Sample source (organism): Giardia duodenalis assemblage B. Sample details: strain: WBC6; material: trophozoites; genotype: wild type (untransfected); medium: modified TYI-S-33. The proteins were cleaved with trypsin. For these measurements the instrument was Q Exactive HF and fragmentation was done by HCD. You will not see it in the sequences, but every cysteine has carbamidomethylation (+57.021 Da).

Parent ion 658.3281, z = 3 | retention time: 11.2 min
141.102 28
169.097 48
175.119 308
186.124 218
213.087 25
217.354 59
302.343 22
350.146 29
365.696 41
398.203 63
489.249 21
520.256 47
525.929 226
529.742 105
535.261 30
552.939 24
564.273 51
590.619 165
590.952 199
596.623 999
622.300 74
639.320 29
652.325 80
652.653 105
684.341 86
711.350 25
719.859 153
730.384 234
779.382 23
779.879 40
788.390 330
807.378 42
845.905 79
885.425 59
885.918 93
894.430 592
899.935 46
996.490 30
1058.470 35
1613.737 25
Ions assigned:
175.12,y1
730.38,y6
365.70,y6++
996.49,y8
684.34,y11++
719.86,y12++
788.39,y13++
845.91,y14++
564.27,y14+++
894.43,y15++
596.62,y15+++
639.32,y16+++
186.12,b2
398.20,b4
535.26,b5
489.25,b9++
622.30,b11++
899.94,b16++
711.35,y12-NH3++
779.38,y13-H2O++
779.88,y13-NH3++
885.43,y15-H2O++
885.92,y15-NH3++
169.10,b2-NH3
652.33,parent-H2O+++
652.65,parent-NH3+++
213.09,internal PD
350.15,internal PDH
ID: GKPDHATNRHEPTKNDR (99%)
Modified residues: none
Chemical formula: C80H129N31O28
Theoretical neutral mass: 1971.9623 Da
Precursor error: +0.1 ppm
Matched intensity: 80%
Bond coverage: 9 of 16
Measured neutral mass: 1971.962 Da
Residues the ladder does not order: T7-R9, H10-E11, P12-D16